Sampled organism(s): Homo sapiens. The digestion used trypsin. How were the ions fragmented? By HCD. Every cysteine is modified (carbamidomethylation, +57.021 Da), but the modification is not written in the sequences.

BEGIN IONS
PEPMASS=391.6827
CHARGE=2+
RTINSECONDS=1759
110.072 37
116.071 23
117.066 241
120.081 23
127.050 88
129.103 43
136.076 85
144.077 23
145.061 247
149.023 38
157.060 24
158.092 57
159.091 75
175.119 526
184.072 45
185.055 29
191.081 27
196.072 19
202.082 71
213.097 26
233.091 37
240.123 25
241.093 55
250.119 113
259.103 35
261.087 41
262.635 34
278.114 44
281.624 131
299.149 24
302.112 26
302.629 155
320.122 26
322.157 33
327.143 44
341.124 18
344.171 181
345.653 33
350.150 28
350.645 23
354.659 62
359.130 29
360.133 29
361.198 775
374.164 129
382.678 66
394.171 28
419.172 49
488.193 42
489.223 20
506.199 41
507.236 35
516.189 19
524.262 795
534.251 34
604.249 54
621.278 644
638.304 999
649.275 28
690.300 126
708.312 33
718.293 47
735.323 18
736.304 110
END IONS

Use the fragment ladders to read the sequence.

Precursor neutral mass is 781.351 Da (m/z 391.6827, charge state 2+).

y ions read from the C-terminal end; the starting point is water plus a proton (19.018):
y1 175.119: +156.101 = R
y2 361.198: +186.079 = W
y3 524.262: +163.064 = Y
y4 638.304: +114.042 = N
Last y ion to MH+: 144.05 = tentatively G + S, order unknown

Here is the b series, read from the N-terminus and starting from a proton (1.007):
b2 145.061: +144.054 = tentatively G + S, order unknown
b3 259.103: +114.042 = N
Last b ion to MH+ minus water: 505.24 = an open gap

These steps get as far as [144.054 Da]NYWR, leaving the gaps open.

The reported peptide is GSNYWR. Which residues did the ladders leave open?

144.054 Da is GS, whose residues add up to 144.053.
Its calculated mass is 781.351 Da, and the precursor gives 781.351.

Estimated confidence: 0.90
Peak identities: y4 638.304, y3 524.262, y2 361.198, y4-17 621.278, y1 175.119, b2 145.061, a2 117.066, y2-17 344.171, int(NY-28) 250.119, b2-18 127.050, imm. Y 136.076, imm. W 159.091, int(SN) 202.082, precursor-18^2 382.678, y5-17^2 354.659, y1-17 158.092, b3-18 241.093, int(SN-18) 184.072, int(NY) 278.114, y3-17 507.236, b3 259.103, int(YW-28) 322.157, y5-17 708.312, int(YW) 350.150